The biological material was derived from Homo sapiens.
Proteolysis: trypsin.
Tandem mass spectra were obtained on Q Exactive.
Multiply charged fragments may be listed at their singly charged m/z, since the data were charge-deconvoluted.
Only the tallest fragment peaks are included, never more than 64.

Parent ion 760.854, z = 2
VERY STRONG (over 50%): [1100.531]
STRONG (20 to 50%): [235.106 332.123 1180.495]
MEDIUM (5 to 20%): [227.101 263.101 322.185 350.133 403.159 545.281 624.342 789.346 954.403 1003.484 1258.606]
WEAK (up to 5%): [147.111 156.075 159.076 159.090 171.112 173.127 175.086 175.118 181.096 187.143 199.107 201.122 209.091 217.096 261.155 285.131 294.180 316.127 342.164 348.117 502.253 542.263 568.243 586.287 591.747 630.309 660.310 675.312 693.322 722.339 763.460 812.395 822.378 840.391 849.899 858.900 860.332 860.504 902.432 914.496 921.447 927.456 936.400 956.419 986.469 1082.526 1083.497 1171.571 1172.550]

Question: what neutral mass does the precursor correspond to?
By the relation M = (m/z − 1.00728) × 2, M is 1519.693 Da.

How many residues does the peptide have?
Residues: 13.

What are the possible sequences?
DFSAPTLEDHFNK
Confidence: confident, 99%

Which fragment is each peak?
| m/z | ion |
|---|---|
| 147.111 | y1 |
| 261.155 | y2 |
| 545.281 | y4 |
| 660.310 | y5 |
| 789.346 | y6 |
| 902.432 | y7 |
| 1003.484 | y8 |
| 1100.531 | y9 |
| 1171.571 | y10 |
| 586.287 | y10++ |
| 1258.606 | y11 |
| 263.101 | b2 |
| 350.133 | b3 |
| 1082.526 | y9-H2O |
| 1083.497 | y9-NH3 |
| 542.263 | y9-NH3++ |
| 332.123 | b3-H2O |
| 403.159 | b4-H2O |
| 235.106 | a2 |
| 159.076 | internal SA |
| 171.112 | internal PT-CO |
| 181.096 | internal PT-H2O |
| 199.107 | internal PT |
| 285.131 | internal HF |
| 693.322 | internal PTLEDH |